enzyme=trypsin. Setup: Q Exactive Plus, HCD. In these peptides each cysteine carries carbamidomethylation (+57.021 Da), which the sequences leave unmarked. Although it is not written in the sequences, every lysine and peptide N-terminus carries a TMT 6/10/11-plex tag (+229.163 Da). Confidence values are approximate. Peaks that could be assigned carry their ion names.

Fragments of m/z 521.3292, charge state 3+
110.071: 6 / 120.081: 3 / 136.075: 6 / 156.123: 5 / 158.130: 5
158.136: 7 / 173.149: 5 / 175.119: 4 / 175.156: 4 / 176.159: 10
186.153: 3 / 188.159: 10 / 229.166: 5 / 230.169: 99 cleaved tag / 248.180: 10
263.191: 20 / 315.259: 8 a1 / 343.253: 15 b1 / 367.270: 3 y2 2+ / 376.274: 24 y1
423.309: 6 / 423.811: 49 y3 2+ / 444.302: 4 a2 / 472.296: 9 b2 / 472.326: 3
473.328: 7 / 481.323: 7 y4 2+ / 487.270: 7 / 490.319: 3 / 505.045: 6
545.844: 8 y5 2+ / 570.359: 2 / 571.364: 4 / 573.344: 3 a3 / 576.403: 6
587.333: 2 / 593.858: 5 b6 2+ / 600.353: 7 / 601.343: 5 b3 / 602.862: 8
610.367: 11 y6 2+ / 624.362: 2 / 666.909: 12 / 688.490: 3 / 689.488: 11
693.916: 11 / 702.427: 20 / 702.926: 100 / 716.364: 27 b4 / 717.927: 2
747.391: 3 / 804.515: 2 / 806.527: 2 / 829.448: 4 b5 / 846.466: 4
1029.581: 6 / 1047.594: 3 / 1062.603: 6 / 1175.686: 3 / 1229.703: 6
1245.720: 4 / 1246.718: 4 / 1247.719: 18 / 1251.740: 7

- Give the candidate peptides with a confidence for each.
  LEEDLKK, 85%; else IEEDLKK, 15%
The I/L forms fit the peaks equally well.

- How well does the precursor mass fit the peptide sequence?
  Taking 521.3305 as the calculated m/z, the error equals -2.4 ppm.